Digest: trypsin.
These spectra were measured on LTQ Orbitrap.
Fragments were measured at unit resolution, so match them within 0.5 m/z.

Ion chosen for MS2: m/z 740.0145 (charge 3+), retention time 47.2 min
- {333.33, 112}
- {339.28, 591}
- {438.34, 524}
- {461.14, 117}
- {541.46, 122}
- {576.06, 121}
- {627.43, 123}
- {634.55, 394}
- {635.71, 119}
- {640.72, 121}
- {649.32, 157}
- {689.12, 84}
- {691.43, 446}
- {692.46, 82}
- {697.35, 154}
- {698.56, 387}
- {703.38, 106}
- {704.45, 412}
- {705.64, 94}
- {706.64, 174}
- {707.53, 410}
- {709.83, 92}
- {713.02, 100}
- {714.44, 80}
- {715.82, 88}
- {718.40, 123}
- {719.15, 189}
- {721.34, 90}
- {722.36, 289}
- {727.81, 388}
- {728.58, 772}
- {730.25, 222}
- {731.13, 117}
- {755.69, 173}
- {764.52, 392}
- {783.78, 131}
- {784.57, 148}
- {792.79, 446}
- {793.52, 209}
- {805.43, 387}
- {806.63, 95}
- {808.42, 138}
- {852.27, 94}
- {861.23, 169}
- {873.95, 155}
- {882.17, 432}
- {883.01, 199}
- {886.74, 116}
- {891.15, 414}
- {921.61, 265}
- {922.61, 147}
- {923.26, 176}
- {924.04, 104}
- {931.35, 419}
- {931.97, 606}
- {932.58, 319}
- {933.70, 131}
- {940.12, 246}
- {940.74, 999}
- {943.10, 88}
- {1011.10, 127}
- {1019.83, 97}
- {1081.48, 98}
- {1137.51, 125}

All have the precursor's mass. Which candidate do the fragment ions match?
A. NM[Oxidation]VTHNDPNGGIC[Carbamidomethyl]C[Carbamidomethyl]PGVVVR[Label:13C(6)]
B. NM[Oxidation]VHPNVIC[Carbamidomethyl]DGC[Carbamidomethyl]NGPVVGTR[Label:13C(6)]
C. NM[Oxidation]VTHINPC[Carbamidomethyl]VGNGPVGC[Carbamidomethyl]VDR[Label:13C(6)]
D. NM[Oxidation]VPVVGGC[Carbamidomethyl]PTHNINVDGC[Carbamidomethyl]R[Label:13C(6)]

Choice B, NM[Oxidation]VHPNVIC[Carbamidomethyl]DGC[Carbamidomethyl]NGPVVGTR[Label:13C(6)]. b and y ions matched: 4 for A, 22 for B, 4 for C and 2 for D.

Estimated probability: 0.95
Peak identities:
* 339.28 = y3
* 438.34 = y4
* 634.55 = y6
* 691.43 = y7
* 805.43 = y8
* 1137.51 = y11
* 649.32 = y12^2
* 861.23 = y16^2
* 808.42 = b7
* 921.61 = b8
* 1081.48 = b9
* 541.46 = b9^2
* 627.43 = b11^2
* 707.53 = b12^2
* 764.52 = b13^2
* 792.79 = b14^2
* 891.15 = b16^2
* 940.74 = b17^2
* 1019.83 = b19^2
* 698.56 = b12-H2O^2
* 882.17 = b16-H2O^2
* 755.69 = y14^2 or b13-H2O^2
* 635.71 = y6 iso1
* 692.46 = y7 iso1
* 922.61 = b8 iso1